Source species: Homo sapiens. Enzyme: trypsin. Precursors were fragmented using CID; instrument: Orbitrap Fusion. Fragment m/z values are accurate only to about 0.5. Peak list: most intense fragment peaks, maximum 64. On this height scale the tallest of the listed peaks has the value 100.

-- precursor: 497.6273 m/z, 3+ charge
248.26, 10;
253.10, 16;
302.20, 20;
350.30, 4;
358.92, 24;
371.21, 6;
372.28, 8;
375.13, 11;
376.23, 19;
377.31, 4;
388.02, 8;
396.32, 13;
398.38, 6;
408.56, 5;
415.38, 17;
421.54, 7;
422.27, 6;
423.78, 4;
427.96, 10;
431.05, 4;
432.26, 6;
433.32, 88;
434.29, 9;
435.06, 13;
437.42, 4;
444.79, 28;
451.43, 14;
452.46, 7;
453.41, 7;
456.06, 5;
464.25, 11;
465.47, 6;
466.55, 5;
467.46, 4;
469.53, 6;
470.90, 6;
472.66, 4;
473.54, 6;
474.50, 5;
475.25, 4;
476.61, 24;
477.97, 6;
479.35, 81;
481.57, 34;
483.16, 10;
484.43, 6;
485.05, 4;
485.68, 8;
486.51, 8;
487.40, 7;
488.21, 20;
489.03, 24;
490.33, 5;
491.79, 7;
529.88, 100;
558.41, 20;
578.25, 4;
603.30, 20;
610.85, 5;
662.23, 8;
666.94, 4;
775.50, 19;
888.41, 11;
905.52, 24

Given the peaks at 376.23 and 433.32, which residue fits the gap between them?
The two peaks differ by 57.09; this matches glycine (G), residue mass 57.02.

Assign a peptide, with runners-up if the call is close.
[TMT6plex]-DDAMLLK[Acetyl]GK[TMT6plex]
Assignment confidence: very high

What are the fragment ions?
376.23 = y1, 433.32 = y2, 603.30 = y3, 302.20 = y3++, 358.92 = y4++, 415.38 = y5++, 662.23 = b4, 775.50 = b5, 388.02 = b5++, 888.41 = b6, 444.79 = b6++, 529.88 = b7++, 558.41 = b8++, 432.26 = a2, 377.31 = y1 M+1, 434.29 = y2 M+1

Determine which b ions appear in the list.
b4, b5, b6, b7 and b8.

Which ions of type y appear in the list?
y1, y2, y3, y4 and y5.